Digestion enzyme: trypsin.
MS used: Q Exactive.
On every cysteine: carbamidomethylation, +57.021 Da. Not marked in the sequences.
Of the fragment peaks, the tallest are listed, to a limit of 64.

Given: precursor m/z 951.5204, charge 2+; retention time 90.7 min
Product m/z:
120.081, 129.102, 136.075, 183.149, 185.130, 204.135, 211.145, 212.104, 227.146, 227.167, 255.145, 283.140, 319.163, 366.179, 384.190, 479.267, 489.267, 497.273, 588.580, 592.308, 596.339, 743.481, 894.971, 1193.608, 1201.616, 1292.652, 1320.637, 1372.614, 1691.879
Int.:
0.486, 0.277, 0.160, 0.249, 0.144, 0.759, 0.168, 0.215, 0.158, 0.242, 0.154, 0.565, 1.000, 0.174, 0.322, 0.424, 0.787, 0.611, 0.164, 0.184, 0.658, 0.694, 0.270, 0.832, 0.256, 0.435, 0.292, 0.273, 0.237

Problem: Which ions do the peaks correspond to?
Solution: immonium F (120.081); y1-H2O (129.102); a2 (183.149); y2 (204.135); b2 (211.145); internal PGG (212.104); internal PGGA (283.140); y3 (319.163); internal PGGAT (384.190); b6-H2O (479.267); y5 (489.267); b6 (497.273); y18 2+ (894.971); y11 (1193.608); b12 (1201.616); y17 (1691.879)

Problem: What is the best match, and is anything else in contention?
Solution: IPGGATLVFDTELVAVN[+0.9840]GK
P(correct): 90%
Competing matches: n/a

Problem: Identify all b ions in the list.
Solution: b2, b6 and b12.

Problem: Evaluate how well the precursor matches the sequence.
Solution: From the calculated m/z, 951.5146, an error of +6.1 ppm follows.

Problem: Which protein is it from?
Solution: peptidylprolyl isomerase (FKBP15-2, A0A3Q7I1I2), residues 123 to 141.